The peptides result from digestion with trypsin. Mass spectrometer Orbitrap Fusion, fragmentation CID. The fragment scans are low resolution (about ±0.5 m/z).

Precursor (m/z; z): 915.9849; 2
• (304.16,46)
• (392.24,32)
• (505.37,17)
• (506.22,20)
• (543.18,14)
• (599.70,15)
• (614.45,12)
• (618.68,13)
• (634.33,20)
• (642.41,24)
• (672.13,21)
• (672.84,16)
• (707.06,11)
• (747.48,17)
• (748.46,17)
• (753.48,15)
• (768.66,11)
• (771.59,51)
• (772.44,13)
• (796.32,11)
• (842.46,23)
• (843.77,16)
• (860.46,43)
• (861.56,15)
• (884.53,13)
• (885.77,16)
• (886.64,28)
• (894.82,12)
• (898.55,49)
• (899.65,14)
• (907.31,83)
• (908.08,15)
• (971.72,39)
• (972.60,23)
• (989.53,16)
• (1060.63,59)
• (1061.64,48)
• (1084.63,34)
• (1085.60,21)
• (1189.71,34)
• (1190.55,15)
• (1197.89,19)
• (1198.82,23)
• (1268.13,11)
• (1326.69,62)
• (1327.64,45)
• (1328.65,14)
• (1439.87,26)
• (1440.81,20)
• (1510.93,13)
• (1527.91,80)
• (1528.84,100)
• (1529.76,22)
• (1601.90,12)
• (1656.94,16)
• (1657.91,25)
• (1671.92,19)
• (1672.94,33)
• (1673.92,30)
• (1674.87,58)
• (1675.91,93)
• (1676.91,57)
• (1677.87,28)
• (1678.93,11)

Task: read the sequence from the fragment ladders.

The precursor sits at m/z 915.9849 with charge 2+, so the neutral mass is 1829.955 Da.

Reading from the C-terminal end, the y series starts at water plus a proton (19.018):
y2 304.16: +285.14 = a gap consistent with E + R, or V + W
y4 506.22: +202.06 = a gap consistent with A + M, or D + S, or T + T
y5 634.33: +128.11 = Q
y6 747.48: +113.15 = L/I
y7 860.46: +112.98 = L/I
y8 989.53: +129.07 = E
y9 1060.63: +71.10 = A
y10 1189.71: +129.08 = E
y11 1326.69: +136.98 = H
y12 1439.87: +113.18 = L/I
Beyond the last y ion, up to the whole peptide (MH+): 391.09 = S with the terminal +304.21

b-ion series, N-terminus onward, starting at 1.007 (a proton):
b1 392.24: +391.23 = S with the terminal +304.21
b2 505.37: +113.13 = L/I
b3 642.41: +137.04 = H
b4 771.59: +129.18 = E
b5 842.46: +70.87 = A
b6 971.72: +129.26 = E
b7 1084.63: +112.91 = L/I
b8 1197.89: +113.26 = L/I
b? 1527.91: +330.02 = an unread stretch
b? 1656.94: +129.03 = E
Interval from the last b ion to the full peptide (MH+ less H2O): 156.01 = R

Combined: [TMTpro]-SLHEAELLQ<gap 202.06>ER. These steps give only the mass of each gap. L is written for L/I.

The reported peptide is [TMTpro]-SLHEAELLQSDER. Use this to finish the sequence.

The gap of 202.06 is SD, calculated 202.059.
Whole peptide: calculated 1829.944 Da, measured 1829.955.

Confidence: 0.99
Fragment assignments:
304.16 → y2
506.22 → y4
634.33 → y5
747.48 → y6
860.46 → y7
989.53 → y8
1060.63 → y9
1189.71 → y10
1326.69 → y11
1439.87 → y12
392.24 → b1
505.37 → b2
642.41 → b3
771.59 → b4
842.46 → b5
971.72 → b6
1084.63 → b7
1197.89 → b8
599.70 → b8++
707.06 → b10++
1527.91 → b11
1656.94 → b12
753.48 → b4-H2O
1510.93 → b11-NH3
614.45 → a3
907.31 → precursor-H2O++
772.44 → b4 isotope
861.56 → y7 isotope
972.60 → b6 isotope
1061.64 → y9 isotope
1085.60 → b7 isotope
1190.55 → y10 isotope
1327.64 → y11 isotope
1440.81 → y12 isotope